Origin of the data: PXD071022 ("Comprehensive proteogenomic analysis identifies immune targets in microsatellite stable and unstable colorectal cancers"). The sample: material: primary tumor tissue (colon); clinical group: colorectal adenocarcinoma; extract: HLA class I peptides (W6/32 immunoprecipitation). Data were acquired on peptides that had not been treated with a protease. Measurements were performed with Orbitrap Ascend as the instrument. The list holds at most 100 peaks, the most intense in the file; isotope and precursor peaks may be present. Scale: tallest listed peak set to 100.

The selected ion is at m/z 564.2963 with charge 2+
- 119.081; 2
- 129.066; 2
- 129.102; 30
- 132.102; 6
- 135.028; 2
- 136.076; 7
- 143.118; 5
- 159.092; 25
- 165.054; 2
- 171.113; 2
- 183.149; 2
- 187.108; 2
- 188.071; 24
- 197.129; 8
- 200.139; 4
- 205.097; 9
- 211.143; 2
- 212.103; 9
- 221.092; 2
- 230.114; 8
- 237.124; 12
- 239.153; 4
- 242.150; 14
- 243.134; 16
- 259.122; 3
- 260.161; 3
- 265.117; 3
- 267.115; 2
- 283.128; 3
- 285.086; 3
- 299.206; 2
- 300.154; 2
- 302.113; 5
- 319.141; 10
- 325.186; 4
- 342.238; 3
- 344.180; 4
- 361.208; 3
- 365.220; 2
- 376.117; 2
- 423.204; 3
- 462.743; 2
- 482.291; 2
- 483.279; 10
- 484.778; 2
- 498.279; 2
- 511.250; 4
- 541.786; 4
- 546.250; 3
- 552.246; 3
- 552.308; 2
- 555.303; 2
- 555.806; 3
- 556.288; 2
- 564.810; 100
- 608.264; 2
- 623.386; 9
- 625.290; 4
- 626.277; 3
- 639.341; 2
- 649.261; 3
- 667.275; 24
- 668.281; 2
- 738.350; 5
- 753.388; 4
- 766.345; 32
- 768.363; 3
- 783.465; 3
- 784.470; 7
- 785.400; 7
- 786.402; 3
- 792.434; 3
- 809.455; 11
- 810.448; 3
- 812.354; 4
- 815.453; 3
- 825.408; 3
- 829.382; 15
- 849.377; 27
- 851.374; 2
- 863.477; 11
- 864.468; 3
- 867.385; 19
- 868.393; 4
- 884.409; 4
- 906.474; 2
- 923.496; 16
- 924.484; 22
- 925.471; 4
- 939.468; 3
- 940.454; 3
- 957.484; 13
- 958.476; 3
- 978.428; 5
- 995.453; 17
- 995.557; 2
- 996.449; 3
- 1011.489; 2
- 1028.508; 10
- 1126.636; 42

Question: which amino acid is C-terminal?
Tryptophan (W).

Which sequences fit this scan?
VAKPNIGENW
Chance of being right: 99%

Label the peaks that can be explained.
a2: 143.118
W immonium: 159.092
b2: 171.113
y1: 205.097
b3: 299.206
internal-IGE: 300.154
y2-NH3: 302.113
y2: 319.141
internal-PNI: 325.186
internal-PNIGE: 511.250
b6: 623.386
internal-PNIGEN: 625.290
b8-NH3: 792.434
b8: 809.455
y7-NH3: 812.354
y7: 829.382
b9-NH3: 906.474
b9: 923.496
y8-H2O: 939.468
y8-NH3: 940.454
y8: 957.484
y9-NH3: 1011.489
y9: 1028.508
Likely also present: KYMEDVTQI (2+, m/z 563.78): y1 132.102, y2 260.161, y3 361.208, b3 423.204, b4 552.246, b5 667.275, b6 766.345, b7 867.385, b8 995.453